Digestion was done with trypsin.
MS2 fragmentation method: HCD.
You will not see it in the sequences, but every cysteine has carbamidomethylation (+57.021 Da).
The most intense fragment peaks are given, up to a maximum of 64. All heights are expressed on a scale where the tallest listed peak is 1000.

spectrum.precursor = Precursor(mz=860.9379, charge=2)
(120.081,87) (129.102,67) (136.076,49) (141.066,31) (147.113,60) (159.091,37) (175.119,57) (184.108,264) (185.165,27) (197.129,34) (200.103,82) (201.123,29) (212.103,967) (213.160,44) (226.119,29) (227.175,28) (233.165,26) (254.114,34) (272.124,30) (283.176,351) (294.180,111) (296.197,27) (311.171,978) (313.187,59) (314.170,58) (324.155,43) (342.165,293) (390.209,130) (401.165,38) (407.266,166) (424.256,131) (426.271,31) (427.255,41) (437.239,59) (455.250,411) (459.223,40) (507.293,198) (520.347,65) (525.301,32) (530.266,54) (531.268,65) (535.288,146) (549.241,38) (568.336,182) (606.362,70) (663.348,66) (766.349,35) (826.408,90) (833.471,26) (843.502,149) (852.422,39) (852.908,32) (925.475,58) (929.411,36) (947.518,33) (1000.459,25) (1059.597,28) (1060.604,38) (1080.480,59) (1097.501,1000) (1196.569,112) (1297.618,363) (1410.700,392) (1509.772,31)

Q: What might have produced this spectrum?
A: {"[Delta:H(2)C(2)]-NAVITVPAYFNDSQR": "90%"}

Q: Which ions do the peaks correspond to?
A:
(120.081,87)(immonium F) (129.102,67)(?) (136.076,49)(immonium Y) (141.066,31)(b1+) (147.113,60)(?) (159.091,37)(?) (175.119,57)(y1+) (184.108,264)(a2+) (185.165,27)(internal VI-CO) (197.129,34)(internal VP) (200.103,82)(?) (201.123,29)(internal TV) (212.103,967)(b2+) (213.160,44)(internal VI) (226.119,29)(?) (227.175,28)(?) (233.165,26)(?) (254.114,34)(?) (272.124,30)(?) (283.176,351)(a3+) (294.180,111)(?) (296.197,27)(?) (311.171,978)(b3+) (313.187,59)(?) (314.170,58)(?) (324.155,43)(?) (342.165,293)(?) (390.209,130)(y3+) (401.165,38)(?) (407.266,166)(?) (424.256,131)(b4+) (426.271,31)(?) (427.255,41)(?) (437.239,59)(?) (455.250,411)(?) (459.223,40)(?) (507.293,198)(b5-H2O+) (520.347,65)(?) (525.301,32)(b5+) (530.266,54)(?) (531.268,65)(?) (535.288,146)(?) (549.241,38)(?) (568.336,182)(?) (606.362,70)(b6-H2O+) (663.348,66)(?) (766.349,35)(y6+) (826.408,90)(?) (833.471,26)(?) (843.502,149)(?) (852.422,39)(precursor-NH3++) (852.908,32)(?) (925.475,58)(?) (929.411,36)(y7+) (947.518,33)(?) (1000.459,25)(?) (1059.597,28)(?) (1060.604,38)(?) (1080.480,59)(y9-NH3+) (1097.501,1000)(y9+) (1196.569,112)(y10+) (1297.618,363)(y11+) (1410.700,392)(y12+) (1509.772,31)(y13+)

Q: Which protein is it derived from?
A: Heat shock 70 kDa protein 1-like (Hspa1l, P16627), residues 143 to 157 (shared; other genes: 7).

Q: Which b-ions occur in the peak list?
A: b1, b2, b3, b4 and b5.

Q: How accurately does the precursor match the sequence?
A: Calculated m/z 860.9363 implies an error of +1.9 ppm.